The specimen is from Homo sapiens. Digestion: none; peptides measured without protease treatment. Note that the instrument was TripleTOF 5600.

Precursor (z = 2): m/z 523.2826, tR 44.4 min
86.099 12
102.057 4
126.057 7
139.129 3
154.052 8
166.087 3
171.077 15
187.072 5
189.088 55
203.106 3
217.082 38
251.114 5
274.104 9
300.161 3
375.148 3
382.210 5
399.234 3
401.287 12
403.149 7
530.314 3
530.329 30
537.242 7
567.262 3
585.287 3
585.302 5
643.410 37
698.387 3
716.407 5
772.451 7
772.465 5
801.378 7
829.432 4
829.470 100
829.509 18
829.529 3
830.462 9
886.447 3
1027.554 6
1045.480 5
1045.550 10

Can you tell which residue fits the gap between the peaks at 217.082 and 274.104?
Spacing 57.022 -> glycine (G), residue mass 57.021.

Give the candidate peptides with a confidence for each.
{"SEGEIERLI": 0.99}

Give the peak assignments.
L/I immonium 86.099; internal EG 187.072; a2 189.088; b2 217.082; b3 274.104; a4 375.148; internal IER 399.234; y3 401.287; b4 403.149; y4 530.329; y5 643.410; y6 772.451; b7 801.378; y7 829.470; prec 1045.550

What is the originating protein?
Protein virilizer homolog (VIRMA, Q69YN4), residues 620 to 628.

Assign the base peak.
m/z 829.470 = y7; the last 7 residues (GEIERLI), charge 1+.